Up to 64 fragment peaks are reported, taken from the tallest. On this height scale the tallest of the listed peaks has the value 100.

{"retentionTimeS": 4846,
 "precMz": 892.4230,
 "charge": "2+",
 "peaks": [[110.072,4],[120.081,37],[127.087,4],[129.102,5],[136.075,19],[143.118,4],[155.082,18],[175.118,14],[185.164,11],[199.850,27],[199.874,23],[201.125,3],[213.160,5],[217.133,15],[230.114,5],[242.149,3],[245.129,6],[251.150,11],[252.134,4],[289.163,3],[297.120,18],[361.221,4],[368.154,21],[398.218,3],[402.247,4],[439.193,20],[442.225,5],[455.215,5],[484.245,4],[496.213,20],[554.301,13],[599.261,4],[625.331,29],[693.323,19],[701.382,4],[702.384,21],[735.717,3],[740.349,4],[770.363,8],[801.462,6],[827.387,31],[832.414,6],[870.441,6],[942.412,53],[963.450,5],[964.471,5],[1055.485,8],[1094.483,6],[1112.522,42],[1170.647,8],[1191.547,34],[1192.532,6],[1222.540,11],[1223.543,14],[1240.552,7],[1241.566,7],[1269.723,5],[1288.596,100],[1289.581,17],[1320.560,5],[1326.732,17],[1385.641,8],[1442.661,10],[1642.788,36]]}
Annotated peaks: immonium F = 120.081, y1 = 175.118, a2 = 217.133, b2 = 245.129, internal PGP = 252.134, y5 = 554.301, y12(2+) = 693.323, y6 = 701.382, y14(2+) = 770.363, y7 = 832.414, y8 = 963.450, y9 = 1094.483, y10 = 1191.547, y11 = 1288.596, y12 = 1385.641, y13 = 1442.661
Potential peptides:
1. PFPGPPPMMMFPGPQR | 90%
Modifications: none | Bond coverage: 11 of 15 | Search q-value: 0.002 | From protein: Zinc finger RNA-binding protein isoform X1 (552046, A0A7M7GMW9) | Residues: 549-564 | Taxon: Apis mellifera | Order not fixed by the main ion series: P1-F2, P12-Q15

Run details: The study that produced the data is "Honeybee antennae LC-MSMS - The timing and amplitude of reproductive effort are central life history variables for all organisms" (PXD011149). Organism(s): Apis mellifera. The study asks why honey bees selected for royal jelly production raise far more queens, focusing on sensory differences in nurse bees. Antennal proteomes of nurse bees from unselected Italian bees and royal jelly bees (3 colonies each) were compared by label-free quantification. The digestion used trypsin. Mass spectrometer: Q Exactive.